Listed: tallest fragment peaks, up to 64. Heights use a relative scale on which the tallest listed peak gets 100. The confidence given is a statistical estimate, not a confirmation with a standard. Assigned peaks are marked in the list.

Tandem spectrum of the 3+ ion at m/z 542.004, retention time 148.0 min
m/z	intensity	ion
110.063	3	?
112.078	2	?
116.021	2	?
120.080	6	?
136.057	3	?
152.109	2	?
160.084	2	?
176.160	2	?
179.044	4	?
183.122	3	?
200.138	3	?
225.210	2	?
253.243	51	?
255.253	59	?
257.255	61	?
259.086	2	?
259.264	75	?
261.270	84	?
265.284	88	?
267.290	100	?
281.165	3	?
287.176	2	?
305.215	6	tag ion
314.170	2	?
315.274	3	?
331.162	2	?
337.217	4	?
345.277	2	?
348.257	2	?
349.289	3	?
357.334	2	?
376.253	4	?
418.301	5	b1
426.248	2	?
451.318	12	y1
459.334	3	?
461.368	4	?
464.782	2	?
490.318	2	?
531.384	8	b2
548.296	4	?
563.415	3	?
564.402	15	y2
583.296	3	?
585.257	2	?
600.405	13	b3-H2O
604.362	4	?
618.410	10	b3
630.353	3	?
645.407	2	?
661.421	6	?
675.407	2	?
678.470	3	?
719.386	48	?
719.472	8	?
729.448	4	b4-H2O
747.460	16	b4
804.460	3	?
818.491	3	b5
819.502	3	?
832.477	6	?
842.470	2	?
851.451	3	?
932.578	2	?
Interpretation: (tmtpro)-LLSEALELK(tmtpro)
Posterior probability: 0.90
Other candidates: (tmtpro)-ALDDILNLK(tmtpro) via the M+1 peak (0.05)
Modifications: a TMTpro tag on the N-terminus and a TMTpro tag on K9
Explained intensity: 11%
Order not shown by the fragments: L6-E7

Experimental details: The sample was sourced from Cricetulus griseus. The enzyme used for digestion was trypsin. The instrument in this experiment was timsTOF Pro.